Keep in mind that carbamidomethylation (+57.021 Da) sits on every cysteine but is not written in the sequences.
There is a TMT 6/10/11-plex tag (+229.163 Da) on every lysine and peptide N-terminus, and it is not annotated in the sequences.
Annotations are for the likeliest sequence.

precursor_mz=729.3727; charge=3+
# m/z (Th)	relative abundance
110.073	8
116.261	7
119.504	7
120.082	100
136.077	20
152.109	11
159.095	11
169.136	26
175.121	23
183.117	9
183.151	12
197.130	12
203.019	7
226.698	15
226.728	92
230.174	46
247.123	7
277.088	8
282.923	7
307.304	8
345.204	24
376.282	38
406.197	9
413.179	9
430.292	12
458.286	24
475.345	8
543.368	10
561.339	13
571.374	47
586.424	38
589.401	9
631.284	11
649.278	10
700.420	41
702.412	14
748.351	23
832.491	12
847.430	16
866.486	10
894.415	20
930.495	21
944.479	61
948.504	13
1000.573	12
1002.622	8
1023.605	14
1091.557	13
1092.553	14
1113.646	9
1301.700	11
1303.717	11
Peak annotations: {"y1 +R": 175.121, "y3 +AC": 406.197, "y5 +NE": 649.278, "y6 +V": 748.351, "y8 +PV": 944.479, "y9 +F": 1091.557, "b1 +D": 345.204, "b2 +I": 458.286, "b3 +I": 571.374, "b4 +E": 700.420, "b6 +M(ox)T": 948.504, "y5-H2O": 631.284, "b6-H2O": 930.495, "a2": 430.292, "a3": 543.368, "internal PV-CO": 169.136, "internal PV": 197.130, "internal EM(ox)": 277.088, "imm F": 120.082, "tag ion": 230.174, "y9+i": 1092.553}
Assignment: DIIEM(ox)TFFPVVNEACR 99%
Modified residues: oxidation on M5; Calculated mass: 2185.0751 Da; Precursor error: +9.7 ppm; Matched intensity: 54%; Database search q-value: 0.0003; Residues whose order the peaks leave open: M5-T6, P9-V10, N12-E13, A14-C15

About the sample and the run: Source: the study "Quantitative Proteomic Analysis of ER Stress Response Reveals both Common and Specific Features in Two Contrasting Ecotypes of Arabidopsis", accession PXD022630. In terms of species, the sample is from Arabidopsis thaliana. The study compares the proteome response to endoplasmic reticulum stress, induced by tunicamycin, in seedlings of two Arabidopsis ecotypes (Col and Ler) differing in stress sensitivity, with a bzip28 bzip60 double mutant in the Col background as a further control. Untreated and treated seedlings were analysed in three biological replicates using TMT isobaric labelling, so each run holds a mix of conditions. Experimental condition: material: whole seedlings. The enzyme used for digestion was trypsin. The instrument was Q Exactive, and the fragmentation method was HCD.